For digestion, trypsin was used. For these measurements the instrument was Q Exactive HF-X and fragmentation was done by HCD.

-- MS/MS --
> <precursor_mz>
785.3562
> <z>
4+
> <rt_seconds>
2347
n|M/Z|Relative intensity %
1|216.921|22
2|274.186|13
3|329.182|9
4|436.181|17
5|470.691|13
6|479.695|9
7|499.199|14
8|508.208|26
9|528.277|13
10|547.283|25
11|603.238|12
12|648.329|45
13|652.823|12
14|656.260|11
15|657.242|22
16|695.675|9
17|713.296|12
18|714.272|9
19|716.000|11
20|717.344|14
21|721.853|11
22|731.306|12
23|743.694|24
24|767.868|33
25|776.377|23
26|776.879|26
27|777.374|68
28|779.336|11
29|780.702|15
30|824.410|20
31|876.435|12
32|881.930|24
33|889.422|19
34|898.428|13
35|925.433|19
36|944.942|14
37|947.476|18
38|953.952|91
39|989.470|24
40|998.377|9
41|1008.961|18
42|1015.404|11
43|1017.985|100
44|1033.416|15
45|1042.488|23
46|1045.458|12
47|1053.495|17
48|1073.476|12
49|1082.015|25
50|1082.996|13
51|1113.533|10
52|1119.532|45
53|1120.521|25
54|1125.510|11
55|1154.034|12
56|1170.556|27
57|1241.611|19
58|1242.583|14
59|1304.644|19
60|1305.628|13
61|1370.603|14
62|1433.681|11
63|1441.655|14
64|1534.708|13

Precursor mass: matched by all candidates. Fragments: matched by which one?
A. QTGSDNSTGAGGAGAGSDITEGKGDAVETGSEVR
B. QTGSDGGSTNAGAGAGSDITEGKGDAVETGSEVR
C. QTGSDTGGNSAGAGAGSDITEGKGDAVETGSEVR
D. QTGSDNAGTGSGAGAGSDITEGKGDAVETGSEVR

D, peptide QTGSDNAGTGSGAGAGSDITEGKGDAVETGSEVR. Matches (b and y ions) = 23 for A, 23 for B, 22 for C and 25 for D.

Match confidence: 0.99
Explained peaks: 274.19 y2, 547.28 y5, 603.24 b6, 648.33 y6, 652.82 y13^2+, 656.26 b7-H2O, 657.24 b7-NH3, 714.27 b8-NH3, 717.34 y14^2+, 767.87 y15^2+, 777.37 y7, 824.41 y16^2+, 876.44 y8, 881.93 y17^2+, 925.43 y18^2+, 944.94 y19-H2O^2+, 947.48 y9, 953.95 y19^2+, 989.47 y20^2+, 1008.96 y21-H2O^2+, 1015.40 b12-H2O, 1017.99 y21^2+, 1033.42 b12, 1053.50 y22^2+, 1082.02 y23^2+, 1119.53 y11, 1125.51 y24^2+, 1154.03 y25^2+, 1304.64 y13, 1433.68 y14, 1534.71 y15